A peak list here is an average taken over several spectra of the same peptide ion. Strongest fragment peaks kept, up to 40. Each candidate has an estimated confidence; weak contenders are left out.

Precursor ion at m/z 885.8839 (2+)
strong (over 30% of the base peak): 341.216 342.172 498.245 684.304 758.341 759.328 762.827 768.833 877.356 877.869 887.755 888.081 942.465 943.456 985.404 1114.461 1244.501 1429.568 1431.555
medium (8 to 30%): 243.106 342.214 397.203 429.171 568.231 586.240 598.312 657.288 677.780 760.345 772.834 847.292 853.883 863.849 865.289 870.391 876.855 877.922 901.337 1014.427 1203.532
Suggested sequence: GQGVWEEDWGETYSK
Confidence: 0.99
Formula: C79H107N19O28
Theoretical neutral mass: 1769.7533 Da
Explained intensity: 39%
Bonds covered: 8 of 14
Order not shown by the fragments: G1-G3, W5-E6, G10-E11, Y13-K15
Peak labels: p-NH3++ at 877.356, p-NH3++ M+1 at 877.869, y6 at 684.304, y11 at 1429.568, y9 at 1114.461, y8 at 985.404, y4 at 498.245, b4 at 342.172, y7 at 870.391, p-H2O++ at 876.855, b8 at 901.337, b6 at 657.288, b3 at 243.106, y3 at 397.203

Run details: Taxonomy: Zea mays. Ion dissociation was performed by CID.